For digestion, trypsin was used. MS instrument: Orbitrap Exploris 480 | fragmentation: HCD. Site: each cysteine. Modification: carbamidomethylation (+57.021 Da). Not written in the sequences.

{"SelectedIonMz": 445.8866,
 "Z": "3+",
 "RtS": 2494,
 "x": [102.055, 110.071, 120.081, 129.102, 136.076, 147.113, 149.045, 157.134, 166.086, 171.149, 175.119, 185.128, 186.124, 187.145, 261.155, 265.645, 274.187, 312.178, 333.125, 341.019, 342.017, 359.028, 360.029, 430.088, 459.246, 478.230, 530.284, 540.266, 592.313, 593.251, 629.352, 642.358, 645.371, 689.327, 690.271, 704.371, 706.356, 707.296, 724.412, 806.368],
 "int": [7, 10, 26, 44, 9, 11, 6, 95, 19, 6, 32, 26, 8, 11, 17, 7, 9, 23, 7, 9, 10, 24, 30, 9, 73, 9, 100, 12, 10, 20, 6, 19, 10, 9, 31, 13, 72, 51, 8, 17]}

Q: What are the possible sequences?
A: KGEYDNVAFHR
Est. probability: 99%

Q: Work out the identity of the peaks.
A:
E immonium	102.055
H immonium	110.071
F immonium	120.081
Y immonium	136.076
y1	175.119
b2	186.124
y4 2+	265.645
y2	312.178
y3	459.246
b4	478.230
y4	530.284
b5	593.251
y5	629.352
b6-NH3	690.271
b6	707.296
b7	806.368

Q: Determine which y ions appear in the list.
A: y1, y2, y3, y4 and y5.